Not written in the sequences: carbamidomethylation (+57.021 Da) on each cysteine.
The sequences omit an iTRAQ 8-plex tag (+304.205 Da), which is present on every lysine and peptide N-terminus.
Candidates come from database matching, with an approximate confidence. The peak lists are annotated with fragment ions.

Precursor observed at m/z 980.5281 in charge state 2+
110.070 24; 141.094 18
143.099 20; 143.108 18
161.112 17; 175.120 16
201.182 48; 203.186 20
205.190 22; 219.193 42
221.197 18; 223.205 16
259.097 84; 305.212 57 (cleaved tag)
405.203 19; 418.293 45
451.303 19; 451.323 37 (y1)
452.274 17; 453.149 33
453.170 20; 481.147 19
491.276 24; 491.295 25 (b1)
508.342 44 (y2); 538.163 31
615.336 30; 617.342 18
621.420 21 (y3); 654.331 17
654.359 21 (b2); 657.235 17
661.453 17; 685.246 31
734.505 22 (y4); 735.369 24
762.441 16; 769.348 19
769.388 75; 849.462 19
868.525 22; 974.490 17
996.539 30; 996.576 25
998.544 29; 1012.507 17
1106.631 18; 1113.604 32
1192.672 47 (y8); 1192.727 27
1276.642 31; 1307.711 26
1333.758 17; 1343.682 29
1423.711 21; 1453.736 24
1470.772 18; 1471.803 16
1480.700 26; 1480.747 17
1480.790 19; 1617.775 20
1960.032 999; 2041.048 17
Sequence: WYNAEEEILGK (high)
Mass error: -7.5 ppm
Bond coverage: 7 of 10
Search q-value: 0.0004
Order not shown by the fragments: A4-E7

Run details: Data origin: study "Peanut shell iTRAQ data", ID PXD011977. This one is from Arachis hypogaea. Sample details: run type: fraction series; material: shell; extract: high-pH reversed-phase peptide fraction; itraq channels: mixed treatment conditions. Enzyme used for proteolysis: trypsin. The instrument used was TripleTOF 5600.